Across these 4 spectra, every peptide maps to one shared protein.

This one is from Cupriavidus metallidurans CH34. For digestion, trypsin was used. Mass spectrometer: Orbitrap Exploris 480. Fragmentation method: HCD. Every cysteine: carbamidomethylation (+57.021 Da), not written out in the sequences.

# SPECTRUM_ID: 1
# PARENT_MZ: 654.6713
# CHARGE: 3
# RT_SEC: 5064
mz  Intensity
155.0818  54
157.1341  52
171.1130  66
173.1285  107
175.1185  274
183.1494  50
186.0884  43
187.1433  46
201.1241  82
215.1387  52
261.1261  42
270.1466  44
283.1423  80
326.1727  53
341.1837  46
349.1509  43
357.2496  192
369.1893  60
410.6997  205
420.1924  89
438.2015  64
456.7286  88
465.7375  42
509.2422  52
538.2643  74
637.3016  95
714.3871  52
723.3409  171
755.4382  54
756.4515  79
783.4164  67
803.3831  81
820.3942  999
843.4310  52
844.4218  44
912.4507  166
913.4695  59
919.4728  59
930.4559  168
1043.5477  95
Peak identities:
175.12 → y1 +R
538.26 → y4 +TFD
723.34 → y6 +GQ
820.39 → y7 +P
410.70 → y7^2
919.47 → y8 +V
261.13 → b2 +M(ox)L
714.39 → b6
843.43 → b7 +E
930.46 → b8 +S
465.74 → b8^2
1043.55 → b9 +L
420.19 → y3-17
803.38 → y7-17
912.45 → b8-18
456.73 → b8-18^2
155.08 → PG internal
173.13 → SL-28 internal
186.09 → GQ internal
201.12 → SL internal
283.14 → PGQ internal
326.17 → PEV internal
Call: M(ox)LKPEVESLVPGQTFDR (confidence 99%)

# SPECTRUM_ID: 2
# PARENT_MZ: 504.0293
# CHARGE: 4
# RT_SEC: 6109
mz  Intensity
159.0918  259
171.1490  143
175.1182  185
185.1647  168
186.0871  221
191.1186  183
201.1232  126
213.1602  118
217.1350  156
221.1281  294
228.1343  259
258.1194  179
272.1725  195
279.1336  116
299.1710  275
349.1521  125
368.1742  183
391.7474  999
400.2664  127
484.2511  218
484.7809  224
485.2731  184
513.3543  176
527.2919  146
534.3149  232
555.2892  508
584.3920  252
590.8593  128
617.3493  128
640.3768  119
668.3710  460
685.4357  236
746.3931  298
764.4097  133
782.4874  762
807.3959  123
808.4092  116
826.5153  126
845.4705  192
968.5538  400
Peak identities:
175.12 → y1 +R
272.17 → y2 +P
400.27 → y3 +K
513.35 → y4 +L
584.39 → y5 +A
685.44 → y6 +T
782.49 → y7 +P
391.75 → y7^2
968.55 → y9 +GE
484.78 → y9^2
534.31 → y10^2 +V
590.86 → y11^2 +L
228.13 → b3 +AGV
299.17 → b4 +A
185.16 → LV-28 internal
186.09 → GQ internal
213.16 → LV internal
349.15 → YGQ internal
159.09 → W immonium
Call: AGVAWYGQLVGEPTALKPR (confidence 99%)
Probable second peptide in the scan: RTPEALVEDILEK [z=3] - b4 484.25, b5 555.29, y5 617.35, b6 668.37, y6 746.39

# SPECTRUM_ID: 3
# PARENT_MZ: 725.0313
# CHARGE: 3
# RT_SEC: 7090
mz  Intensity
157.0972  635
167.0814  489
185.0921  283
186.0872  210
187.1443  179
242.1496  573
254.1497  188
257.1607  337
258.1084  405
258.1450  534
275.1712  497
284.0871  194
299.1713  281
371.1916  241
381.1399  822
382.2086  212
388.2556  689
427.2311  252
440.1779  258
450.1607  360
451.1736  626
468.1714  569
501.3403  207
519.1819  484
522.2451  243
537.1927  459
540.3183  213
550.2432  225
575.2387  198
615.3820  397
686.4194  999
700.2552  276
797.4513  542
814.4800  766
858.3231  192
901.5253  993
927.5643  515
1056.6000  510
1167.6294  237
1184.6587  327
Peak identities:
275.17 → y2 +QK
388.26 → y3 +I
501.34 → y4 +I
615.38 → y5 +N
686.42 → y6 +A
814.48 → y7 +Q
927.56 → y8 +L
1056.60 → y9 +E
1184.66 → y10 +Q
284.09 → b3 +(pyro)-QGD
381.14 → b4 +P
468.17 → b5 +S
257.16 → y2-18
258.15 → y2-17
797.45 → y7-17
1167.63 → y10-17
450.16 → b5-18
537.19 → b6-18
700.26 → b7-18
858.32 → b9-18
440.18 → a5
157.10 → PS-28 internal
167.08 → PS-18 internal
185.09 → PS internal
186.09 → AN internal
242.15 → IQ internal
258.11 → QE internal
299.17 → ANI internal
371.19 → IQE internal
427.23 → LQAN internal
Call: (pyro)-QGDPSSYGTIQELQANIIQK (confidence 99%)

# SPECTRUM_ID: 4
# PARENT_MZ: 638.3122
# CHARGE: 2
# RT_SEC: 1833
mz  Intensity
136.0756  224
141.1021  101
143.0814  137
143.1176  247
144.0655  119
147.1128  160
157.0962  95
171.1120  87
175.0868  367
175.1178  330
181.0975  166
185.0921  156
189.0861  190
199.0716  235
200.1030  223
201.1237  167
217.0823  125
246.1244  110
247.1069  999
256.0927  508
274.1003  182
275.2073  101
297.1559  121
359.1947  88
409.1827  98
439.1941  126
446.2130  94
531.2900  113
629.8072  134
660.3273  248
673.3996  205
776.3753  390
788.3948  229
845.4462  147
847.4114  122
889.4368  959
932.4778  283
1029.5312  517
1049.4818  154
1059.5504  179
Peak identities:
175.12 → y1 +R
531.29 → y4 +QVE
660.33 → y5 +E
788.39 → y6 +Q
889.44 → y7 +T
1059.55 → y9 +GI
217.08 → b2 +DT
274.10 → b3 +G
199.07 → b2-18
256.09 → b3-18
189.09 → a2
629.81 → precursor-17^2
Call: DTGITQEQVER (confidence 99%)

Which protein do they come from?
Carboxymethylenebutenolidase (Dienelactone hydrolase) (Rmet_2622, Q1LK27).

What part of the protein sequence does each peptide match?
MLKPEVESLVPGQTFDR (1-17), QGDPSSYGTIQELQANIIQK (114-133), AGVAWYGQLVGEPTALKPR (184-202), DTGITQEQVER (223-233).

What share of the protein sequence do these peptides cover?
Of 291 residues, they cover 67 (23%).